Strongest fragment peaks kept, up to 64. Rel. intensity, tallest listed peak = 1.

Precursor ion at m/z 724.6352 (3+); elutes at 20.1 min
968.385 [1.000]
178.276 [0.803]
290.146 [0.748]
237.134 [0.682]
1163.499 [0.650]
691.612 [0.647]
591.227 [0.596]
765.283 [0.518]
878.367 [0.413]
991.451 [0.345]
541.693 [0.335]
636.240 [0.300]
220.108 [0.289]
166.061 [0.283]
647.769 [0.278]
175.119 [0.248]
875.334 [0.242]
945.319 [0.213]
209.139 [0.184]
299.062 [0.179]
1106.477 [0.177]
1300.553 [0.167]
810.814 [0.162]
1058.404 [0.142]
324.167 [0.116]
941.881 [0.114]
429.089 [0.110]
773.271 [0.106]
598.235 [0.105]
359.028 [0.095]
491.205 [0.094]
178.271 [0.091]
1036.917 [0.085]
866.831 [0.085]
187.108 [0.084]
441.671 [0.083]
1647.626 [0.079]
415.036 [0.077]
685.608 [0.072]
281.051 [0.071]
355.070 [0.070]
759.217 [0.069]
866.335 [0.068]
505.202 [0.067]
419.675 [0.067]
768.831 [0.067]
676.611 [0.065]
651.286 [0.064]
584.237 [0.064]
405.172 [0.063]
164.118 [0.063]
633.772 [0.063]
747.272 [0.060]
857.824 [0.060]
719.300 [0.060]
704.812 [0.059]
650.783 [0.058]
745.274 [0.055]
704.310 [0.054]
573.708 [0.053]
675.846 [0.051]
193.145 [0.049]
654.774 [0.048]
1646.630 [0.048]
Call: VHK[Carboxymethyl]EC[Carbamidomethyl]C[Carbamidomethyl]HGDLLEC[Carbamidomethyl]ADDR, probability 75%
Annotated peaks:
y1	175.119
a2	209.139
b2	237.134
y2	290.146
int(HK[Carboxymethyl])	324.167
y3	405.172
b7++	505.202
b9++	591.227
y5	636.240
b10++	647.769
y11++	650.783
y11++ 13C	651.286
y16+++	691.612
b11++	704.310
b11++ 13C	704.812
y6-H2O	747.272
y6	765.283
b12++	768.831
y13++	810.814
y14-H2O++	866.335
y14-H2O++ 13C	866.831
y14++	875.334
y7	878.367
b15++	941.881
y15++	968.385
y8	991.451
y16++	1036.917
y9	1106.477
y10	1163.499
y11	1300.553

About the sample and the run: The biological material was derived from Saccharomyces cerevisiae. Experimental condition: run type: fraction series; material: purified MCM2-7 double hexamer-Sld3/Sld7 protein complex; treatment: BS3 crosslinking; dose: 5 mM BS3; extract: tryptic peptides, size exclusion enriched crosslinked peptides; fraction: SEC fraction 10. Protease: trypsin. Spectrometer: Orbitrap Fusion Lumos.